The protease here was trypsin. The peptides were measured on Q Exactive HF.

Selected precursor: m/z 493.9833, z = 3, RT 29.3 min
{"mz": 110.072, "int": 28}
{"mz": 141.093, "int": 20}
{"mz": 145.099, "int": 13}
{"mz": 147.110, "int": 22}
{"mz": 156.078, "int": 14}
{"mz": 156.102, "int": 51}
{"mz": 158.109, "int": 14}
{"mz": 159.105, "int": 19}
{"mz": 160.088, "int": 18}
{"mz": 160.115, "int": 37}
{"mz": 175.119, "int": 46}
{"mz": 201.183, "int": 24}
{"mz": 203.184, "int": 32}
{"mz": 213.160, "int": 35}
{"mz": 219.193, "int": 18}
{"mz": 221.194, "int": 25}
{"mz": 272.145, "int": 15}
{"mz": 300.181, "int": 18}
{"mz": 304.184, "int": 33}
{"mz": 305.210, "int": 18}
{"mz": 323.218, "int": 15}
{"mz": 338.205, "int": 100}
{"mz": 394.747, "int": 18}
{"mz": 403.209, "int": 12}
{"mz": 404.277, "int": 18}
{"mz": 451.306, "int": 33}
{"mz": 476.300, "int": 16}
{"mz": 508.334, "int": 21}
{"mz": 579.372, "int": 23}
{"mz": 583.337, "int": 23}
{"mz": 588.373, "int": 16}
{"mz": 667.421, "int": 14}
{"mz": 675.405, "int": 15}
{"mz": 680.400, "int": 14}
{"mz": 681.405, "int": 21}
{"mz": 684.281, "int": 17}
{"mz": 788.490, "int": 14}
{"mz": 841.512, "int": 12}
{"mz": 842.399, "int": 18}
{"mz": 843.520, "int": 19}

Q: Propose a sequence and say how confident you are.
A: (+304.21)-RVDIIAGK(+304.21) [probable, 95%]

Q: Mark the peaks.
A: 508.334 = y2, 579.372 = y3, 675.405 = b3, 338.205 = b3^2+, 788.490 = b4, 394.747 = b4^2+, 305.210 = tag ion

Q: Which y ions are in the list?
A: y2 and y3.

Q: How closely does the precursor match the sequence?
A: The m/z should be 493.9871 in theory, so the error is -7.7 ppm.

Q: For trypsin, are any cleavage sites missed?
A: 1, located after R1.